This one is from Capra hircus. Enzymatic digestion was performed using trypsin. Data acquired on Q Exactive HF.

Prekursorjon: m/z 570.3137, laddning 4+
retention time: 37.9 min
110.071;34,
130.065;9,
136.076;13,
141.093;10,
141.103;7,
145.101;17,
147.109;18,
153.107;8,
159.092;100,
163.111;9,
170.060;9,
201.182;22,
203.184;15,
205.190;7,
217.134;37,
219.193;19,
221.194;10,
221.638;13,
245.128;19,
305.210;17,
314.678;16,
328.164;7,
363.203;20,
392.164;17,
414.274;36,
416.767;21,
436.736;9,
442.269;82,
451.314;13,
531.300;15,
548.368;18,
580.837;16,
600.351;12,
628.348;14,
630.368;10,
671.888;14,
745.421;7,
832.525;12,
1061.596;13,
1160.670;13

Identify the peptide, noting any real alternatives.
(+304.21)-HWPFM(+15.99)VVNDAGRPK(+304.21) (very strong, 99%)

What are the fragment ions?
{"451.31": "y1", "548.37": "y2", "832.53": "y5", "416.77": "y5++", "1061.60": "y7", "531.30": "y7++", "1160.67": "y8", "580.84": "y8++", "630.37": "y9++", "442.27": "b1", "221.64": "b1++", "628.35": "b2", "314.68": "b2++", "363.20": "b3++", "436.74": "b4++", "414.27": "a1", "600.35": "a2", "217.13": "internal PF-CO", "245.13": "internal PF", "392.16": "internal PFM(+15.99)", "110.07": "immonium H", "159.09": "immonium W", "305.21": "intact tag"}

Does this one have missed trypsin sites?
Count: 0.

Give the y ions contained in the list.
y1, y2, y5, y7, y8 and y9.

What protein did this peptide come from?
Heat shock protein family A (Hsp70) member 8 (A0A8C2P701), residues 89 to 102; the same sequence is also encoded elsewhere (other genes: 9).